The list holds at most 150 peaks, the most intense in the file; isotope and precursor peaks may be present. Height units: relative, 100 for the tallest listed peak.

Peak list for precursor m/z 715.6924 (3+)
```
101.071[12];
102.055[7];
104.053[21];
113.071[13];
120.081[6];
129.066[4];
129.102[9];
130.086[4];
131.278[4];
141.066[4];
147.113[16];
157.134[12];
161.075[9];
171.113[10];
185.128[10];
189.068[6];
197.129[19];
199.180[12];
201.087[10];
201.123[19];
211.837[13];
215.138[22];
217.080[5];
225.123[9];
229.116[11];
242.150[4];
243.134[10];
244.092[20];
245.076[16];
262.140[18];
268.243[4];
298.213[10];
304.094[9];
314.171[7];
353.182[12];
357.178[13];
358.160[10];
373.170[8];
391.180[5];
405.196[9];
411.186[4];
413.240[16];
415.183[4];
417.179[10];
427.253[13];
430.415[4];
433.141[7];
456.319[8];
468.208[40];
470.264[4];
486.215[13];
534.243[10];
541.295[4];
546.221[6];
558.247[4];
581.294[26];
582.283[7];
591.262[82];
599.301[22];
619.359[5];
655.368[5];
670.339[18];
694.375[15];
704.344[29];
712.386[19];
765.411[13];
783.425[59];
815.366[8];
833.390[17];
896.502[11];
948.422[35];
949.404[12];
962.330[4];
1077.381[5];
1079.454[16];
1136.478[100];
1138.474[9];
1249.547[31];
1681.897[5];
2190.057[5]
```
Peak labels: 147.113 [y1]; 262.140 [y2]; 391.180 [y3]; 534.243 [y4]; 591.262 [y5]; 704.344 [y6]; 833.390 [y7]; 948.422 [y8]; 1079.454 [y9]; 1136.478 [y10]; 1249.547 [y11]; 243.134 [b2]; 486.215 [b4]; 599.301 [b5]; 712.386 [b6]; 783.425 [b7]; 896.502 [b8]; 129.102 [y1-18]; 130.086 [y1-17]; 373.170 [y3-18]; 815.366 [y7-18]; 225.123 [b2-18]; 353.182 [b3-18]; 468.208 [b4-18]; 581.294 [b5-18]; 582.283 [b5-17]; 694.375 [b6-18]; 765.411 [b7-18]; 102.055 [a1]; 215.138 [a2]; 157.134 [internal IA-28]; 161.075 [internal GM-28]; 171.113 [internal LG]; 185.128 [internal IA]; 189.068 [internal GM]; 201.087 [internal GE[Methyl]]; 201.123 [internal DI-28]; 217.080 [internal DE-28]; 229.116 [internal DI]; 242.150 [internal LQ]; 244.092 [internal QD]; 245.076 [internal DE]; 298.213 [internal IIA]; 304.094 [internal GMD]; 314.171 [internal LGE[Methyl]]; 357.178 [internal LQD]; 358.160 [internal DEL]; 413.240 [internal DIIA]; 415.183 [internal DELG]; 417.179 [internal LGMD]; 433.141 [internal GMDE]; 101.071 [immonium Q]; 104.053 [immonium M]
Peptide call: ELQDIIAILGMDELGE[Methyl]EDK (favoured, 80%); ELQDIIAILGMDELGEE[Methyl]DK (outside chance, 10%)

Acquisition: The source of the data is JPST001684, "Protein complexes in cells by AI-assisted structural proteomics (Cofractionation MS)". The analysed material came from Bacillus subtilis subsp. subtilis str. 168. Sample conditions: strain: 168. Protease for the digest: trypsin. Measurements were performed with Q Exactive as the instrument.